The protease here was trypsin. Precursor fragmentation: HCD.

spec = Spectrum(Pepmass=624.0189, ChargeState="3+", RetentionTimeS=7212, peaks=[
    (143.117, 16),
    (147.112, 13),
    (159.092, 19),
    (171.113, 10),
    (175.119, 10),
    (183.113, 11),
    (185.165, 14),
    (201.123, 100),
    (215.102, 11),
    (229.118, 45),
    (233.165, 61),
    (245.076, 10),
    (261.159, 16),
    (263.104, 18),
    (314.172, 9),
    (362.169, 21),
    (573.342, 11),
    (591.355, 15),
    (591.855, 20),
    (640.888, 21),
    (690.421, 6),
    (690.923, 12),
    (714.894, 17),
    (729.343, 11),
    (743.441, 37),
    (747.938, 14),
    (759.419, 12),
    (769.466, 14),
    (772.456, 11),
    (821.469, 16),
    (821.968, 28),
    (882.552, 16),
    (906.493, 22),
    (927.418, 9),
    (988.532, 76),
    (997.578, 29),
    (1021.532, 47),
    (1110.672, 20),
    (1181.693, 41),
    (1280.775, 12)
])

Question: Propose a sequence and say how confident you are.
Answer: VEFDVVALDLQQRPLK
Confidence: 0.99

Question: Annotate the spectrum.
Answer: 201.123 is a2 | 229.118 is b2 | 1181.693 is y10 | 997.578 is y8 | 821.968 is y14^2+i | 640.888 is y11^2 | 362.169 is internal FDV | 1110.672 is y9 | 591.855 is y10^2+i | 263.104 is internal FD | 821.469 is y14^2 | 143.117 is internal VA-CO | 882.552 is y7 | 591.355 is y10^2 | 747.938 is y13^2 | 769.466 is y6 | 147.112 is y1 | 1280.775 is y11 | 215.102 is internal DV | 171.113 is internal VA | 314.172 is internal DVV | 690.421 is y12^2

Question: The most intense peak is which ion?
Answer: Peak m/z 201.123 -> a2: the first 2 residues (VE), charge 1+, minus CO.

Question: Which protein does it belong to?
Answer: Alpha-2-macroglobulin (B9G79_16840, A0A1Z3NCB9, Bdellovibrio bacteriovorus), residues 847 to 862 (other genes whose proteins hold it: 2).

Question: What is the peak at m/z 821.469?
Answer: Identity of m/z 821.469: y14^2 - the last 14 residues (FDVVALDLQQRPLK), charge 2+.